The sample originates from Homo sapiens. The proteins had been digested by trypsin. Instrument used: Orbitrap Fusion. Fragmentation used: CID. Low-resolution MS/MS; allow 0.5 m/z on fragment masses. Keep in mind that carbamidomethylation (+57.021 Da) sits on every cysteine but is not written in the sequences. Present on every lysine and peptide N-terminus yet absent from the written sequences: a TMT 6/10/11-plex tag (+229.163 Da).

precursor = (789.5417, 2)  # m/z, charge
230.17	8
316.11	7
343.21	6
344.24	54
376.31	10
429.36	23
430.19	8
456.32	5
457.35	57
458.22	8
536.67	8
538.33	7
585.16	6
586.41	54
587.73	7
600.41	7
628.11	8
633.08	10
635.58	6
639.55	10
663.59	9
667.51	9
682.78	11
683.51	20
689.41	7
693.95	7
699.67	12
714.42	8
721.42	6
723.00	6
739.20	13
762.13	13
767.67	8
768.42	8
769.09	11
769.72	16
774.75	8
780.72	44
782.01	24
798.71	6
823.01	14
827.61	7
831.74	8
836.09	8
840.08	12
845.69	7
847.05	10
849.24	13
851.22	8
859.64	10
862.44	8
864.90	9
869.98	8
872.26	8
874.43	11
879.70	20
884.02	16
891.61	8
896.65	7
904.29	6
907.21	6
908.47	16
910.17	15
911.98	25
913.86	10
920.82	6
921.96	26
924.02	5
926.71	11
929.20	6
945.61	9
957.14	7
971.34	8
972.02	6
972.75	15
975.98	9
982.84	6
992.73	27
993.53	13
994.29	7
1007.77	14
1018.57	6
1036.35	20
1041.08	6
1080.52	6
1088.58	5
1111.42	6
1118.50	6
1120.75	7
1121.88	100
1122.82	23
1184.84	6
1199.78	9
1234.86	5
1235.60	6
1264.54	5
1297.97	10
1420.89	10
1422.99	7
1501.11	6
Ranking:
1) NIPIIVLPLK, very high, 99%
Elemental formula: C71[13C]8H138N14[15N]2O16
Calculated mass: 1577.0686 Da
Neutral mass: 1577.069 Da
Marked peaks: 344.24 b1+, 376.31 y1+, 429.36 a2+, 457.35 b2+, 458.22 b2+ isotope, 586.41 y3+, 639.55 a4+, 667.51 b4+, 699.67 y4+, 780.72 precursor-H2O++, 798.71 y5+, 879.70 b6+, 992.73 b7+, 993.53 b7+ isotope, 1007.77 y7-NH3+, 1121.88 y8+, 1122.82 y8+ isotope, 1184.84 b9-H2O+, 1234.86 y9+